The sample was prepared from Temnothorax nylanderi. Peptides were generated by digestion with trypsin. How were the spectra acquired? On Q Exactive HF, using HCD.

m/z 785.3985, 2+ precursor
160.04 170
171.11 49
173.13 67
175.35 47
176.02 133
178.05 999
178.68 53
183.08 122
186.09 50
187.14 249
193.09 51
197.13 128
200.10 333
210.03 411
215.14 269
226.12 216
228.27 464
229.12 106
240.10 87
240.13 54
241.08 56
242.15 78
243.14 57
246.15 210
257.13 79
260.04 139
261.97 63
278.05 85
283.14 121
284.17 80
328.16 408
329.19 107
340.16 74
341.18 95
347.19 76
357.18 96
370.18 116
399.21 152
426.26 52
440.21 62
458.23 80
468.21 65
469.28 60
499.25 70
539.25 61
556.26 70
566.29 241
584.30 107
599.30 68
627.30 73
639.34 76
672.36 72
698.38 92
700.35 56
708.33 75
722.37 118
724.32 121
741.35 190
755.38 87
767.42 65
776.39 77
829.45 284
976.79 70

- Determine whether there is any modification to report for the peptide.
  No modifications to list.

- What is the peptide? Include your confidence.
  AQQLDANPQGSLTLN (very high)

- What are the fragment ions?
  246.15: y2, 347.19: y3, 829.45: y8, 200.10: b2, 328.16: b3, 556.26: b5, 627.30: b6, 741.35: b7, 229.12: y2-NH3, 329.19: y3-H2O, 183.08: b2-NH3, 539.25: b5-NH3, 724.32: b7-NH3, 776.39: precursor-H2O^2+, 283.14: int. ANP, 357.18: int. QLD, 370.18: int. PQGS, 584.30: int. PQGSLT

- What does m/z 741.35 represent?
  Identity of m/z 741.35: b7 - the first 7 residues (AQQLDAN), charge 1+.

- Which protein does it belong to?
  Apolipophorins (LOC112453878, A0A6J1PMU0, Temnothorax curvispinosus), residues 1415 to 1429 (other genes whose proteins hold it: 1).

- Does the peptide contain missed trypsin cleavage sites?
  Zero.

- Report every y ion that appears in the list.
  y2, y3 and y8.